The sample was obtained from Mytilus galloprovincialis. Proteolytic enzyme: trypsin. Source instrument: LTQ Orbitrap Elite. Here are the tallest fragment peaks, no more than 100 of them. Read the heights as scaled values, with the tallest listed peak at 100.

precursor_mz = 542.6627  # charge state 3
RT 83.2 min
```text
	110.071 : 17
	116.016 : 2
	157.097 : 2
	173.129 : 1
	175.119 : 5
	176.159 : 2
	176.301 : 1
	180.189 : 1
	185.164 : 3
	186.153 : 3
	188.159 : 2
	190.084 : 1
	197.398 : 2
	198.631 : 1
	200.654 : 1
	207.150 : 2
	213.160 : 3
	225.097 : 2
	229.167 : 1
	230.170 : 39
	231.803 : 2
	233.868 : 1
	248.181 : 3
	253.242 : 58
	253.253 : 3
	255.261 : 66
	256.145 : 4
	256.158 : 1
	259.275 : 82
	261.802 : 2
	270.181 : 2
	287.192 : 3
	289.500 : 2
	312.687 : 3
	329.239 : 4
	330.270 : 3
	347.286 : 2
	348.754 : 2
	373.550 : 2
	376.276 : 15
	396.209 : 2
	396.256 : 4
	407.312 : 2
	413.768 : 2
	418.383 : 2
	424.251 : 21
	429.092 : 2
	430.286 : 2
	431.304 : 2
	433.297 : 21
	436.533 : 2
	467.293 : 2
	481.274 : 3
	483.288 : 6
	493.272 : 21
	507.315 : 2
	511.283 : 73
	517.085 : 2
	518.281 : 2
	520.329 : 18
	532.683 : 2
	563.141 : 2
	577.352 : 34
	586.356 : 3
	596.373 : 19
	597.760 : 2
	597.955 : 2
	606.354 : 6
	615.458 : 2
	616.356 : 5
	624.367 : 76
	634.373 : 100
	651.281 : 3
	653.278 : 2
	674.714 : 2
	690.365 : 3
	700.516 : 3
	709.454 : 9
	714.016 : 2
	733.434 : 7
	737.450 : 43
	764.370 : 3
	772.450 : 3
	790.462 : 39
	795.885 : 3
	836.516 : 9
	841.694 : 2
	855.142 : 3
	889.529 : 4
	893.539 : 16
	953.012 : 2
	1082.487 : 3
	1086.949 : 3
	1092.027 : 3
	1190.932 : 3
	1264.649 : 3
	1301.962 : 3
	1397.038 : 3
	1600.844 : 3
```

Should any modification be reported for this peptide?
Modified: yes (a TMT 6/10/11-plex tag on the N-terminus and a TMT 6/10/11-plex tag on K13).

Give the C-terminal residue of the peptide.
Lysine (K).

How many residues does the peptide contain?
13 residues long.

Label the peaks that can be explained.
376.28 (y1 +K[TMT6plex]), 433.30 (y2 +G), 520.33 (y3 +S), 577.35 (y4 +G), 634.37 (y5 +G), 733.43 (y6 +V), 790.46 (y7 +G), 889.53 (y8 +V), 287.19 (b1 +[TMT6plex]-G), 424.25 (b2 +H), 511.28 (b3 +S), 256.15 (b3 2+), 624.37 (b4 +L), 312.69 (b4 2+), 737.45 (b5 +L), 836.52 (b6 +V), 893.54 (b7 +G), 616.36 (y5-H2O), 772.45 (y7-H2O), 493.27 (b3-H2O), 606.35 (b4-H2O), 396.26 (a2), 483.29 (a3), 596.37 (a4), 709.45 (a5), 157.10 (internal VG), 185.16 (internal LV-CO), 213.16 (internal LV), 225.10 (internal HS), 270.18 (internal LVG), 110.07 (immonium H), 230.17 (cleaved tag)

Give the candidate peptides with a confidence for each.
[TMT6plex]-GHSLLVGVGGSGK[TMT6plex]
Conf.: secure, 99%

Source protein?
Dynein heavy chain, axonemal (MGAL_10B085544, A0A8B6FT09), residues 2959 to 2971.

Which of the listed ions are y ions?
y1, y2, y3, y4, y5, y6, y7 and y8.

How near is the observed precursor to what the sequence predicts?
theoretical_mz=542.6628; error=-0.2 ppm.